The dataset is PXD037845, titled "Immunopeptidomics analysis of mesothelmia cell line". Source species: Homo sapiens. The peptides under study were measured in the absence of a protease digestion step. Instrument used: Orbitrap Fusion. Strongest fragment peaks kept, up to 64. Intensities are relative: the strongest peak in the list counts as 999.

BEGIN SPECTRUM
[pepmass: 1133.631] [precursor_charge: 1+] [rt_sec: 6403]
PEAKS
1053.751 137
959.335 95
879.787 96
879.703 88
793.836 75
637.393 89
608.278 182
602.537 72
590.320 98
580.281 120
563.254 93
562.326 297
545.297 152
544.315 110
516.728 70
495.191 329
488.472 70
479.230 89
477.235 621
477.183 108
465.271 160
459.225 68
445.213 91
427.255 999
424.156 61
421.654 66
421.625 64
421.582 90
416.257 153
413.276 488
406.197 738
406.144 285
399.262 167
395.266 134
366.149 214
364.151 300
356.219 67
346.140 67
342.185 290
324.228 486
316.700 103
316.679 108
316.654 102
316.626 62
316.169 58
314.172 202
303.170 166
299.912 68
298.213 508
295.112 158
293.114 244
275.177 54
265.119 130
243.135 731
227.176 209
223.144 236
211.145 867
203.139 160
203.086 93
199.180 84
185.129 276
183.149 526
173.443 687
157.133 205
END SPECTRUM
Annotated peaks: y2 +LA at 203.139, y4 +PL at 413.276, y5 +M at 544.315, b2 +AI at 185.129, b3 +I at 298.213, b4 +E at 427.255, b5 +Y at 590.320, y4-H2O at 395.266, a2 at 157.133, a4 at 399.262, a5 at 562.326, internal PLL at 324.228, internal MPL at 342.185, internal IIE at 356.219, internal EYM-H2O at 406.144, internal IEY at 406.197, internal EYM at 424.156
Candidates:
1) AIIEYMPLLA 99%
Molecular formula: C54H88N10O14S | Calculated mass: 1132.6202 Da | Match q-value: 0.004